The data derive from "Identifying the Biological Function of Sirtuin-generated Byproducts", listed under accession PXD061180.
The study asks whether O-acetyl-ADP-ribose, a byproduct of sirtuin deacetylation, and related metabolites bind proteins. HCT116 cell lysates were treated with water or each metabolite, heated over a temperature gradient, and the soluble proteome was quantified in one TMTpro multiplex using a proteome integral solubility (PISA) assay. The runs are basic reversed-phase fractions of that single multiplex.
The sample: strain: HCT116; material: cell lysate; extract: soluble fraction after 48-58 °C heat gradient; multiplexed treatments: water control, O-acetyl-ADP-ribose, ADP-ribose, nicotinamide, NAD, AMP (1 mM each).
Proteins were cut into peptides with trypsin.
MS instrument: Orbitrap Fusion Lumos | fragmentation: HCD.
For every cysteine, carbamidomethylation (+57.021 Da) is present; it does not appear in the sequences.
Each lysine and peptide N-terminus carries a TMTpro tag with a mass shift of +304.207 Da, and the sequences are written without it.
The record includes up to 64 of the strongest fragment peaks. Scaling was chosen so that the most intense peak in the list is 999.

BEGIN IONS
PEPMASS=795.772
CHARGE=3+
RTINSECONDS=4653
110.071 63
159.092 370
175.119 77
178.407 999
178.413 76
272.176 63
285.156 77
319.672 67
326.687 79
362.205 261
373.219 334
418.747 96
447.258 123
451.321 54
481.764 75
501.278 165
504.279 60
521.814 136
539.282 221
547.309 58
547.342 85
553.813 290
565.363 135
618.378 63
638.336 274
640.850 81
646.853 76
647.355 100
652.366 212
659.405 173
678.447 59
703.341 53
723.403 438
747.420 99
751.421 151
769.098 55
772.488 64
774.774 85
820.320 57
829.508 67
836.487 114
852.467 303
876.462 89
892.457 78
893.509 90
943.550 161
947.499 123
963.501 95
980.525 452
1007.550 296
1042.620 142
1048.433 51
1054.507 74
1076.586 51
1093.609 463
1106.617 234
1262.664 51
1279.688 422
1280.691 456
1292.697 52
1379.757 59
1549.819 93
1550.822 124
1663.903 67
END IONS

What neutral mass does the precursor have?
The value is 2384.294 Da, the product of (m/z − 1.00728) and 3.

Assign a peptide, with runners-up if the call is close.
SM[Oxidation]LALGNVWLQTLHQPTR
Match probability: 99%

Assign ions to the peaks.
175.119,y1 +R
373.219,y3 +PT
501.278,y4 +Q
638.336,y5 +H
319.672,y5(2+)
751.421,y6 +L
852.467,y7 +T
980.525,y8 +Q
1093.609,y9 +L
547.309,y9(2+)
1279.688,y10 +W
1549.819,y13 +GNV
539.282,b2 +SM[Oxidation]
652.366,b3 +L
723.403,b4 +A
836.487,b5 +L
893.509,b6 +G
1007.550,b7 +N
1106.617,b8 +V
1292.697,b9 +W
963.501,y8-NH3
481.764,y8-H2O(2+)
1076.586,y9-NH3
1262.664,y10-NH3
659.405,b4-CH4SO
772.488,b5-CH4SO
829.508,b6-CH4SO
943.550,b7-CH4SO
1042.620,b8-CH4SO
285.156,LGN internal
110.071,immonium H
159.092,immonium W
1280.691,y10+i
1550.822,y13+i

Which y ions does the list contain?
y1, y3, y4, y5, y6, y7, y8, y9, y10 and y13.

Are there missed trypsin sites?
The peptide contains none.

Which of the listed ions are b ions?
b2, b3, b4, b5, b6, b7, b8 and b9.

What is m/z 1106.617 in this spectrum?
m/z 1106.617 is assigned as b8, that is, the first 8 residues (SMLALGNV), charge 1+.